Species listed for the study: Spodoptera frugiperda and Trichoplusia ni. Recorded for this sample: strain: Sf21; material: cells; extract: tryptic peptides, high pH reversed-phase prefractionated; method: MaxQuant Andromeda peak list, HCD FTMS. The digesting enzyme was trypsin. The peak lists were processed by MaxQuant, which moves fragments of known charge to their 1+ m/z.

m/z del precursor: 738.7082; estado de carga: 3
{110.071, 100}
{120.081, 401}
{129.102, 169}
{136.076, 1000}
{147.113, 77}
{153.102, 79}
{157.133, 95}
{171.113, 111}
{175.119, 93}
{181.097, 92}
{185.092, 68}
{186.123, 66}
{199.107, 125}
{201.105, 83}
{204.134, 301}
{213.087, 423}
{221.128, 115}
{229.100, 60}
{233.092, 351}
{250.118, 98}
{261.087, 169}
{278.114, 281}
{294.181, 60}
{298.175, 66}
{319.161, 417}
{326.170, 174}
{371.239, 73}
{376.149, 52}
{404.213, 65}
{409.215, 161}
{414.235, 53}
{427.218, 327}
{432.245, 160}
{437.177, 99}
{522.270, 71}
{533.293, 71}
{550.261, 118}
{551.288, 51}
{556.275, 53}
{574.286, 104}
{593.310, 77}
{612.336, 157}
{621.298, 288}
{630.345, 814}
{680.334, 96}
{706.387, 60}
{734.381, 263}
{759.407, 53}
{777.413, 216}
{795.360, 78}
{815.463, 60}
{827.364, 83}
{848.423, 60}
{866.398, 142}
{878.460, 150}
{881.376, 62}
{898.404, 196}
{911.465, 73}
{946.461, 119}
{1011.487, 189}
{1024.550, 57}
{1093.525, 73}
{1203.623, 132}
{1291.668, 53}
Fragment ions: 147.113: y1, 204.134: y2, 319.161: y3, 432.245: y4, 533.293: y5, 630.345: y6, 777.413: y7, 878.460: y8, 1203.623: y11, 278.114: b2, 827.364: b7, 898.404: b8, 1011.487: b9, 129.102: y1-H2O, 186.123: y2-H2O, 414.235: y4-H2O, 612.336: y6-H2O, 759.407: y7-H2O, 593.310: y11-H2O++, 911.465: y17-H2O++, 261.087: b2-NH3, 881.376: b8-NH3, 250.118: a2, 171.113: internal-PT-CO, 181.097: internal-PT-H2O, 185.092: internal-PD-CO, 199.107: internal-PT, 213.087: internal-PD, 326.170: internal-LPD, 427.218: internal-PDIT, 437.177: internal-PDSH, 550.261: internal-PDSHL, 574.286: internal-PDITF, 621.298: internal-PDSHLA, 110.071: imm H, 120.081: imm F, 136.076: imm Y
ID: YNPDSHLALPDITFPTLN[Deamidated]GK [0.99]
Mods: deamidation on N18; Mass error: +1.0 ppm; Bond coverage: 12 of 19; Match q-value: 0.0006; Neutral mass: 2213.103 Da; Order taken from the database: Y1-N2, P3-L7, P10-I12